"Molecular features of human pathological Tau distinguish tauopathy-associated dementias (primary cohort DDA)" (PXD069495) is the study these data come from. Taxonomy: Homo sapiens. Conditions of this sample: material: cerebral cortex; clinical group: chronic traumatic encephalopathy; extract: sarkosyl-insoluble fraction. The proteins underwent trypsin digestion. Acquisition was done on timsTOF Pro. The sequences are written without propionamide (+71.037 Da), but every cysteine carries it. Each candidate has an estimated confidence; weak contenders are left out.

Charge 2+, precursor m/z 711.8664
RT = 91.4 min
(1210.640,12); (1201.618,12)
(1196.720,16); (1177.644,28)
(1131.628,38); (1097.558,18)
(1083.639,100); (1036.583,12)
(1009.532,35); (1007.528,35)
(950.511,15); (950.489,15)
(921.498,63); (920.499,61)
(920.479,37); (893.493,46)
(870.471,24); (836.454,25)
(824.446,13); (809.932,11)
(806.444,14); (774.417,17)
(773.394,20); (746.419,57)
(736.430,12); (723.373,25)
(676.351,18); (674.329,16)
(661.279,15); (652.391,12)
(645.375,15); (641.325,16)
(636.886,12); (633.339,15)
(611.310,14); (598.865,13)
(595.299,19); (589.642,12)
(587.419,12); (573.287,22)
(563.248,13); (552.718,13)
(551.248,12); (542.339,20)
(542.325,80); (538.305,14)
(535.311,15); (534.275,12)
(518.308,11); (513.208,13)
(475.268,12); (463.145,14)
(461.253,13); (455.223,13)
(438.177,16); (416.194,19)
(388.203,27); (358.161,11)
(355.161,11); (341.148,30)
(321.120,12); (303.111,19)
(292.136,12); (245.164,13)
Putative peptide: ACGLNFIDLMVR - secure
PTMs: only the fixed ones; Molecular formula: C62H103N17O17S2; Share of listed intensity explained: 21%; Bond coverage: 8 of 11; Source protein: Synaptic vesicle membrane protein VAT-1 homolog-like (VAT1L, Q9HCJ6); Residues: 77-88; Taxon: Homo sapiens; Neutral mass: 1421.718 Da; Order taken from the database: L9-R12
Assignments: 746.419 -> y6; 893.493 -> y7; 1007.528 -> y8; 1177.644 -> y10; 388.203 -> y3-NH3; 303.111 -> b3; 416.194 -> b4; 676.351 -> y11^2+; 633.339 -> y5; 513.208 -> b5-NH3; 518.308 -> y4